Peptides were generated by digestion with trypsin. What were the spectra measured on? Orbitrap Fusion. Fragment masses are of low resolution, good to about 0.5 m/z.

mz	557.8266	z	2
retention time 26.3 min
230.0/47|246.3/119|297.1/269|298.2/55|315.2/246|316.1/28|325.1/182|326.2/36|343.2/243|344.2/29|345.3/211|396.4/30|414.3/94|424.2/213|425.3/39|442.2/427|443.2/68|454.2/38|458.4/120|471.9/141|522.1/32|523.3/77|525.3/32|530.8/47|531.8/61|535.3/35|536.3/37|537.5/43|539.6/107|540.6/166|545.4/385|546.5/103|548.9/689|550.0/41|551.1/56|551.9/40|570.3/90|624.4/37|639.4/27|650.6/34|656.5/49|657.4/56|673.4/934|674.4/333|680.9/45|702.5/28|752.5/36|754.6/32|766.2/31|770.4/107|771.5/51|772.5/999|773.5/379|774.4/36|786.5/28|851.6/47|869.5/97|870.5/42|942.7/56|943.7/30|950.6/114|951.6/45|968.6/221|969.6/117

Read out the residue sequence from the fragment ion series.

The precursor ion (m/z 557.8266, charge 2+) has a neutral mass of 1113.639 Da.

y series | from C-terminus | start H2O + H+ (19.018):
y2 246.3: +227.3 = possibly A + R, or K/Q + V, or L/I + N (order not shown)
y3 345.3: +99.0 = V
y4 458.4: +113.1 = L/I
y5 545.4: +87.0 = S
y6 673.4: +128.0 = K/Q
y7 772.5: +99.1 = V
y9 942.7: +170.2 = possibly A + V, or G + L/I (order not shown)
MH+ minus the last y ion: 171.9 = possibly A + T, or D + G (order not shown)

b series, reading in from the N-terminus, initial value a proton (1.007):
b 230.0: +229.0 = possibly D + N, or K/Q + T (order not shown)
b 343.2: +113.2 = L/I
b 442.2: +99.0 = V
b 570.3: +128.1 = K/Q
b 657.4: +87.1 = S
b 770.4: +113.0 = L/I
b 869.5: +99.1 = V
b 968.6: +99.1 = V
What remains between the final b ion and the whole peptide (MH+, less water)? 128.0 = K/Q

The complement of y 942.7 lies 57.0 from b 230.0: G

Reading, N- to C-terminus: (171.9 Da)GLV(K/Q)SLVV(K/Q) (unresolved stretches are given as masses). I and L are not distinguished.

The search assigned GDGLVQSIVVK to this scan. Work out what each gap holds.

GD weighs 172.048, for the gap of 171.9.
Calculated mass 1113.639 Da; observed 1113.639 Da.

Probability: 99%
Interpreted peaks: 230.0 b3; 246.3 y2; 315.2 a4; 325.1 b4-H2O; 343.2 b4; 345.3 y3; 414.3 a5; 424.2 b5-H2O; 425.3 b5-H2O+i; 442.2 b5; 443.2 b5+i; 458.4 y4; 471.9 y9²⁺; 545.4 y5; 546.5 y5+i; 548.9 prec-H2O²⁺; 570.3 b6; 656.5 y6-NH3; 657.4 b7; 673.4 y6; 674.4 y6+i; 752.5 b8-H2O; 770.4 b8; 771.5 b8+i; 772.5 y7; 773.5 y7+i; 869.5 b9; 870.5 b9+i; 942.7 y9; 943.7 y9+i; 950.6 b10-H2O; 968.6 b10; 969.6 b10+i